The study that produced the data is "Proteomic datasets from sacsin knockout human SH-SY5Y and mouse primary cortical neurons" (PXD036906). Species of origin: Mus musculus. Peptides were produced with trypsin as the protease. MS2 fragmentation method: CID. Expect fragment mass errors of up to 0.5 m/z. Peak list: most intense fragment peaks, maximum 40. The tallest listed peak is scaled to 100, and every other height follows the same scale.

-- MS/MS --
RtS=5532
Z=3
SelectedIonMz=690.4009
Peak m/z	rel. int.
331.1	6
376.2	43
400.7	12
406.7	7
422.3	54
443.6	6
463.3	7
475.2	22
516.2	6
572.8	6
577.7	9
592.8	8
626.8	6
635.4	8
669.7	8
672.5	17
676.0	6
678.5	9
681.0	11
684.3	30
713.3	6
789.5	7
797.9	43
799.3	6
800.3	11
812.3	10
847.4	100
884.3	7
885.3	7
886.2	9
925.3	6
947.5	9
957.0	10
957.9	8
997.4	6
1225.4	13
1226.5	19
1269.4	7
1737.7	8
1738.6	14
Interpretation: (tmt)-LAGLEVLNDDPDLVK(tmt) 0.99
Modifications: a TMT 6/10/11-plex tag on the N-terminus and a TMT 6/10/11-plex tag on K15; Chemical formula: C87[13C]8H159N19[15N]2O29; Monoisotopic mass: 2068.1822 Da; Intensity explained: 54%; Organism: Mus musculus; Order not fixed by the main ion series: L1-E5, P11-L13
Marked peaks: y1 376.2, y5^2 400.7, b6^2 406.7, b7^2 463.3, y2 475.2, y7^2 516.2, y8^2 572.8, b9^2 577.7, b10^2 635.4, y10-H2O^2 669.7, y10^2 678.5, b5 713.3, b13^2 797.9, y5 800.3, b6 812.3, b14^2 847.4, b7 925.3, b10 1269.4